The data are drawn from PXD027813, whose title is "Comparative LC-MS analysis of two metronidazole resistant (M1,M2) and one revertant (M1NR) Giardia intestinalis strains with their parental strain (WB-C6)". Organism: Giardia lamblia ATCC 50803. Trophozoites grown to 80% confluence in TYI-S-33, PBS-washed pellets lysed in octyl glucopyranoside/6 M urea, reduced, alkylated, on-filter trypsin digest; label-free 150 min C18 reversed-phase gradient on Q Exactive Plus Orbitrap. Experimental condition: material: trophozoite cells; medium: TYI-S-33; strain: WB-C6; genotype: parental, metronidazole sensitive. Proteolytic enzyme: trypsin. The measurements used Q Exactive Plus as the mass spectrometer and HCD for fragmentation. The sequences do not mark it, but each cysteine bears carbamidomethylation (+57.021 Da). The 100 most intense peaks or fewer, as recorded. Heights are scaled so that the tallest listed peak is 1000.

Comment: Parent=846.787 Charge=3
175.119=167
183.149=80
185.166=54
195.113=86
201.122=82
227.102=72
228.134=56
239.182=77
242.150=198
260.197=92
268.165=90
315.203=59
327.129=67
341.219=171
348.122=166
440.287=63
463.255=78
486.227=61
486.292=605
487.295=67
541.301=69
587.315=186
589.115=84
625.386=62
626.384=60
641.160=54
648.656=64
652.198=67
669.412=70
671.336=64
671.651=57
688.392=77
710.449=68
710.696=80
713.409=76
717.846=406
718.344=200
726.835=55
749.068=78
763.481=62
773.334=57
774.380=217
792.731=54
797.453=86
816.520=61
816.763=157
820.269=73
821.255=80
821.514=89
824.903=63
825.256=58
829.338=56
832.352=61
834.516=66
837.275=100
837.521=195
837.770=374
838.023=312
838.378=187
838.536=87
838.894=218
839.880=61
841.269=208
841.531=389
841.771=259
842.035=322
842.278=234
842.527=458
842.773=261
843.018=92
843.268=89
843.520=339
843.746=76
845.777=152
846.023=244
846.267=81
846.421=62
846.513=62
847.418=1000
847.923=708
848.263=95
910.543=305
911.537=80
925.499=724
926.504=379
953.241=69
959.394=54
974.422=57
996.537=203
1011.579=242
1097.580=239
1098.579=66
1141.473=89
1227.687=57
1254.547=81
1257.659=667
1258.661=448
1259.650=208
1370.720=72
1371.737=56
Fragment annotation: 260.197 (y2), 486.292 (y4), 713.409 (y6), 925.499 (y8), 463.255 (y8++), 996.537 (y9), 1097.580 (y10), 587.315 (b5), 797.453 (b7), 910.543 (b8), 1011.579 (b9), 1257.659 (b11), 1370.720 (b12), 327.129 (PDN internal), 348.122 (TMD internal), 487.295 (y4 13C), 926.504 (y8 13C), 1098.579 (y10 13C), 1258.661 (b11 13C)
Call: (ac)-SSTLRPLLTMDLATAPDNIPELK, secure, 99%
Mods: acetylation on the N-terminus; Molecular formula: C111H188N28O37S; Cleavages seen: 12 of 22; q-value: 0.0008; Source protein: Uncharacterized protein (GL50803_003538, A8BY35); Residues: 2-24; Species: Giardia intestinalis; Precursor neutral mass: 2537.339 Da; Residues the ladder does not order: S1-R5, P6-L7, M10-D11, P16-D17, N18-I19, P20-E21, L22-K23